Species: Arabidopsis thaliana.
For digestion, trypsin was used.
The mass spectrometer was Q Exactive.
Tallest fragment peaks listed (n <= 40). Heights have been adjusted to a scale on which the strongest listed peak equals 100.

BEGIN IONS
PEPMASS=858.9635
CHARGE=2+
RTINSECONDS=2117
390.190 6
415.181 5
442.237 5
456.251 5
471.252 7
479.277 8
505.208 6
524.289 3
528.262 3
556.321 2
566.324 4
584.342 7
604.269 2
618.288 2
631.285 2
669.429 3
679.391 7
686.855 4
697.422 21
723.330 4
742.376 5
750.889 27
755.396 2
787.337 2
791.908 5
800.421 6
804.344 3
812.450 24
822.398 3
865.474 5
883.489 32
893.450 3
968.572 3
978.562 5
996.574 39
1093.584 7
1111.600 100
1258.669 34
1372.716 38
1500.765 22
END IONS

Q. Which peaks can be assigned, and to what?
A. 471.252 b(4) | 584.342 b(5) +L | 697.422 b(6) +L | 812.450 b(7) +D | 883.489 b(8) +A | 996.574 b(9) +L | 1111.600 b(10) +D | 1258.669 b(11) +F | 1372.716 b(12) +N | 686.855 b(12)^2 | 1500.765 b(13) +Q | 750.889 b(13)^2 | 800.421 b(14)^2 +V | 442.237 y(4)-NH3 | 566.324 b(5)-H2O | 865.474 b(8)-H2O | 978.562 b(9)-H2O | 1093.584 b(10)-H2O | 742.376 b(13)-NH3^2 | 791.908 b(14)-NH3^2 | 669.429 a(6) | 968.572 a(9) | 415.181 int. DALD | 505.208 int. DFNQ

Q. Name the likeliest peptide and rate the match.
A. KLNDLLDALDFNQVV
P(correct): 99%

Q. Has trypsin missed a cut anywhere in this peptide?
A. The peptide has 1, after K1.

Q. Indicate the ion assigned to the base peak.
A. Identity of m/z 1111.600: b(10) - the first 10 residues (KLNDLLDALD), charge 1+.

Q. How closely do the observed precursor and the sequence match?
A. Error in ppm: +1.8 (calculated m/z 858.9620).